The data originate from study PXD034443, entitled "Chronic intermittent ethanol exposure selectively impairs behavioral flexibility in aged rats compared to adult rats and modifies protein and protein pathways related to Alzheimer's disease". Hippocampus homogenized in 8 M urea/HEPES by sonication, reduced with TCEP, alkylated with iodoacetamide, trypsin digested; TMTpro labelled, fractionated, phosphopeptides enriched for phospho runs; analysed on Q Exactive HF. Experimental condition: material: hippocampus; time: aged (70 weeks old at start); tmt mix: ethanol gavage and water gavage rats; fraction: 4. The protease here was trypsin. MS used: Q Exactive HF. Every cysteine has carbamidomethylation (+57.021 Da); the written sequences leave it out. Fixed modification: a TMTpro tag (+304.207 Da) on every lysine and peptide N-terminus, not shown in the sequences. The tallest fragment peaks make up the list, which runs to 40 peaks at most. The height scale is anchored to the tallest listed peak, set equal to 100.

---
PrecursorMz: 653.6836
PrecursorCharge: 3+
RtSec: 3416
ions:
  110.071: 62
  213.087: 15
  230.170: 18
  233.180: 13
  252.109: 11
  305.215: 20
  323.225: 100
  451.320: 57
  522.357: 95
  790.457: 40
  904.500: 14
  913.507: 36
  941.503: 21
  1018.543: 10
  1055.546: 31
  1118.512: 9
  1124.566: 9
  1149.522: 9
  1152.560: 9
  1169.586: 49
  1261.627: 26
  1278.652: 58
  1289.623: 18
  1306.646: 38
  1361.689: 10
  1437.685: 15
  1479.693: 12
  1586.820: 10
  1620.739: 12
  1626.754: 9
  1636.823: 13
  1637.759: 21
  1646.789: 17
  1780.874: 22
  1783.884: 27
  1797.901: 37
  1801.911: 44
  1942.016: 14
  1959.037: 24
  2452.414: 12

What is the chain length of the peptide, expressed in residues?
Residues: 12.

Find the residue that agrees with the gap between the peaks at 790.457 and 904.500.
The observed gap, 114.043, agrees with the residue mass of asparagine (N), 114.043.

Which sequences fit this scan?
PDLSSHNNHMAK
Match probability: 0.99

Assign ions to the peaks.
| m/z | ion |
|---|---|
| 110.071 | Imm-H |
| 252.109 | internal-HN |
| 305.215 | tag ion |
| 451.320 | y1 |
| 522.357 | y2 |
| 790.457 | y4 |
| 904.500 | y5 |
| 913.507 | a6 |
| 941.503 | b6 |
| 1018.543 | y6 |
| 1055.546 | b7 |
| 1152.560 | b8-NH3 |
| 1169.586 | b8 |
| 1278.652 | a9 |
| 1289.623 | b9-NH3 |
| 1306.646 | b9 |
| 1437.685 | b10 |
| 1959.037 | prec |

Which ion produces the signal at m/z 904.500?
It is y5 at m/z 904.500: the last 5 residues (NHMAK), charge 1+.

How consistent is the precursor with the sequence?
The expected m/z is 653.6836, making the error 0.0 ppm.

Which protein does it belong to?
Creatine kinase B-type (Ckb, P07335), residues 21 to 32.